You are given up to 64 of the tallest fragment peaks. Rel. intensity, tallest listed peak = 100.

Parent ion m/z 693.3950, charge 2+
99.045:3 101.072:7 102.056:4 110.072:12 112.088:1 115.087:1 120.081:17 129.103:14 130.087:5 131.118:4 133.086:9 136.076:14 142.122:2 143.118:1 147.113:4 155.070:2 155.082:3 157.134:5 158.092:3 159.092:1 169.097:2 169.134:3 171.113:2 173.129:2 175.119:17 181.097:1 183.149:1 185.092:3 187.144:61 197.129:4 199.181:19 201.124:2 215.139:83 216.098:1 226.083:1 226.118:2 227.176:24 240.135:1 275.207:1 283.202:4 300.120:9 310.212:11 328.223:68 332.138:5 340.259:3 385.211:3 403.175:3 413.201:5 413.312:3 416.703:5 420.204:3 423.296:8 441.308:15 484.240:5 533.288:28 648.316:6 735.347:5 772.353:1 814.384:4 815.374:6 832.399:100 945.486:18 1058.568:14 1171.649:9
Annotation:
- R-NH3 immonium, 112.09
- y1-NH3, 158.09
- y1, 175.12
- int PS, 185.09
- a2, 187.14
- b2-H2O, 197.13
- int II-CO, 199.18
- b2, 215.14
- int II, 227.18
- int PSD, 300.12
- b3-H2O, 310.21
- b3, 328.22
- y2-NH3, 332.14
- int IIL, 340.26
- y3-NH3, 403.18
- int IPSD, 413.20
- a4, 413.31
- y7^2, 416.70
- y3, 420.20
- b4-H2O, 423.30
- b4, 441.31
- int PSDLA, 484.24
- y4, 533.29
- y5, 648.32
- y6, 735.35
- y7-H2O, 814.38
- y7-NH3, 815.37
- y7, 832.40
- y8, 945.49
- y9, 1058.57
- y10, 1171.65
Leading candidate: TIILIPSDLAC[+71.0371]R (prob. 0.75)
Observed mass: 1384.775 Da

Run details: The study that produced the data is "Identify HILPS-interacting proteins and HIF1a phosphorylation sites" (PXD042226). The sample derives from Homo sapiens. Conditions of this sample: material: in vitro kinase reaction (recombinant GST-HIF1a); treatment: kinase: PLK1 K82R (kinase-dead control). Protease for the digest: trypsin. Instrument and fragmentation method: Q Exactive, HCD.